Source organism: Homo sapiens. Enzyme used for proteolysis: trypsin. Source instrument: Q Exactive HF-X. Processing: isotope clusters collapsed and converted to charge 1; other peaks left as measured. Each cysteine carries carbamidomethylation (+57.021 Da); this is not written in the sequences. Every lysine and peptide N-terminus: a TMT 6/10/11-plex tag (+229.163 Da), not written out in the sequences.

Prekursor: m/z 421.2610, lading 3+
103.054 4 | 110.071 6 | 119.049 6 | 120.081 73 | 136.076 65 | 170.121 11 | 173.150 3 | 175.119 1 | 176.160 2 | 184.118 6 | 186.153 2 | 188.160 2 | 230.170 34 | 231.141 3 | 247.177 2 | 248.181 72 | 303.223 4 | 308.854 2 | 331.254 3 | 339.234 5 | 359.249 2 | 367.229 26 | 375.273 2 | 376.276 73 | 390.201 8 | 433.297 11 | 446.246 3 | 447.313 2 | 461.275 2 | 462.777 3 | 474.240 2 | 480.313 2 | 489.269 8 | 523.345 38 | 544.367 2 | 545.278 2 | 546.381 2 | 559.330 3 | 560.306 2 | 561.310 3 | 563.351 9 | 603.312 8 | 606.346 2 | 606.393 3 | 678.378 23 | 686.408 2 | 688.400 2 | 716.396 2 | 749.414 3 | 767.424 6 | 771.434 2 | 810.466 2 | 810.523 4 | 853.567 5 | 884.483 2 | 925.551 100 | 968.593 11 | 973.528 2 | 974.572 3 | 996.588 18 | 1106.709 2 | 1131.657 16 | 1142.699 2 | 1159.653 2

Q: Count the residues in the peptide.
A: 7 amino acid residues.

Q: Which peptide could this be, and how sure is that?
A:
* CVNLIGK (0.98)

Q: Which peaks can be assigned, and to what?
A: y1 = 376.276 | y2 = 433.297 | y3 = 546.381 | b1 = 390.201 | b2 = 489.269 | b3 = 603.312 | b4 = 716.396 | y1-NH3 = 359.249 | a2 = 461.275 | a4 = 688.400 | whole tag = 230.170

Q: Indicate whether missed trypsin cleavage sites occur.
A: No, none.

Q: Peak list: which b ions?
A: b1, b2, b3 and b4.